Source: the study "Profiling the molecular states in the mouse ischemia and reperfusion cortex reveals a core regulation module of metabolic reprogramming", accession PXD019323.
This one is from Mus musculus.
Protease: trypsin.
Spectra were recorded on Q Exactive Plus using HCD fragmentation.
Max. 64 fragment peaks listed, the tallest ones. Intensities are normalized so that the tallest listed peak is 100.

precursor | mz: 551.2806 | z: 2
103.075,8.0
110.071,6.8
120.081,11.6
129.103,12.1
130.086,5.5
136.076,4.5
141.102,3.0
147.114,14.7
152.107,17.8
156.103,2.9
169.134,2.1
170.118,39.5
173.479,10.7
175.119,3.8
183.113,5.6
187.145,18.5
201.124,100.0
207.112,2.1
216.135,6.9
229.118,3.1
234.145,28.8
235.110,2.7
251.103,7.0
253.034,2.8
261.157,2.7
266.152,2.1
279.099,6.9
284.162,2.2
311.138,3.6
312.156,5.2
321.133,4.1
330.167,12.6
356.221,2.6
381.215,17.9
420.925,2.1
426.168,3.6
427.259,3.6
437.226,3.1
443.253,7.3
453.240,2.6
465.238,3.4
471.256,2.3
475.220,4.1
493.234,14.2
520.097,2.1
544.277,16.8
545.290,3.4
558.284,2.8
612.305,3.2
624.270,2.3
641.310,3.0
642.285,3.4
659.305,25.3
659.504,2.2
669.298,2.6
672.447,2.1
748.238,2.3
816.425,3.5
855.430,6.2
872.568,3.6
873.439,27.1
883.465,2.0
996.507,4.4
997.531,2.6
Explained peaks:
  147.114 y1 +K
  234.145 y2 +S
  381.215 y3 +F
  544.277 y4 +Y
  659.305 y5 +D
  330.167 b2 +K(+72.02)E
  443.253 b3 +L
  558.284 b4 +D
  129.103 y1-H2O
  130.086 y1-NH3
  216.135 y2-H2O
  642.285 y5-NH3
  312.156 b2-H2O
  426.168 int. DYF
  120.081 immonium F
  136.076 immonium Y
Best match: K(+72.02)ELDYFSK
Probability: 90%
Mods: lactylation on K1
Elemental formula: C51H76N10O17
Calculated monoisotopic mass: 1100.5390 Da
Share of listed intensity explained: 33%
Backbone bonds with an ion: 6 of 7
Protein's organism: Mus musculus
Measured neutral mass: 1100.547 Da